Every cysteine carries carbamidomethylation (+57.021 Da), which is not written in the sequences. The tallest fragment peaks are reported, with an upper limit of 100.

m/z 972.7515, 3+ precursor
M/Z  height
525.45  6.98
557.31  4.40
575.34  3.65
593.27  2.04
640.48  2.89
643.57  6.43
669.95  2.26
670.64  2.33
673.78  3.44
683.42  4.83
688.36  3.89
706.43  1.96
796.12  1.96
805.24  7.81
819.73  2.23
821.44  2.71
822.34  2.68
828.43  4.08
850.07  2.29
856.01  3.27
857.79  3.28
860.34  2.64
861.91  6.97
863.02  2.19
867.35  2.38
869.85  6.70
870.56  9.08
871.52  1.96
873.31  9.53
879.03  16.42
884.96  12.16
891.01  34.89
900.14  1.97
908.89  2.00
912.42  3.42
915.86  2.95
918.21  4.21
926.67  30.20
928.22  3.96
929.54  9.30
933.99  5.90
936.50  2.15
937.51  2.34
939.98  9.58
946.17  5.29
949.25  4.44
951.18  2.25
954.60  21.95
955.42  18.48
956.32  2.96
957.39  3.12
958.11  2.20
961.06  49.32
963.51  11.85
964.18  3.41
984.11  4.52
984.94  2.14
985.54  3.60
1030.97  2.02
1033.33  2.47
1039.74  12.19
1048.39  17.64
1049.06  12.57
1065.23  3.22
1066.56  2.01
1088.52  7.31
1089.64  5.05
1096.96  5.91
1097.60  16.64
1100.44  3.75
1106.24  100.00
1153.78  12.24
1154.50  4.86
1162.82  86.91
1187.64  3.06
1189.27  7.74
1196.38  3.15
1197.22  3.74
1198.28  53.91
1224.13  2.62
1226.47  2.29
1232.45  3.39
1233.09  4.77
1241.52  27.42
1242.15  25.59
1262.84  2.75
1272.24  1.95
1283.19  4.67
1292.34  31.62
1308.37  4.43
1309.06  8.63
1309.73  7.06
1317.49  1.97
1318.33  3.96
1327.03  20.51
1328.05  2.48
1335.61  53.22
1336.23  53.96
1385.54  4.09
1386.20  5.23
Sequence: VFSTSAIDEDNENEHQDDTEDQIHK
Estimated confidence: high
Modified residues: none
Calculated mass: 2915.2329 Da
Error: -0.1 ppm
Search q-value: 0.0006
Protein: Sterol esterase TGL1 (TGL1, P34163)
Position in protein: 490-514
Organism: Saccharomyces cerevisiae
Measured neutral mass: 2915.233 Da
Order not fixed by the main ion series: E9-D10, N11-Q16, T19-E20, Q22-K25
Interpreted peaks: 525.45 y4 | 593.27 b6 | 640.48 y5 | 706.43 b7 | 821.44 b8 | 870.56 y7 | 871.52 y7 isotope | 891.01 y23³⁺ | 926.67 y15²⁺ | 939.98 y24³⁺ | 985.54 y8 | 1048.39 y17²⁺ | 1100.44 y9 | 1106.24 y18²⁺ | 1162.82 y19²⁺ | 1198.28 y20²⁺ | 1241.52 y21²⁺ | 1292.34 y22²⁺ | 1327.03 y23-NH3²⁺ or y23-H2O²⁺ | 1335.61 y23²⁺

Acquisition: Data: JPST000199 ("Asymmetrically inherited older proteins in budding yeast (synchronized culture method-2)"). This sample is of Saccharomyces cerevisiae origin. Conditions of this sample: run type: fraction series; material: daughter cells; time: one synchronized cell cycle from virgin G1 cells; fraction: 2. Peptides were produced with trypsin as the protease. Analysis was carried out on LTQ Orbitrap. The fragment scans are low resolution (about ±0.5 m/z).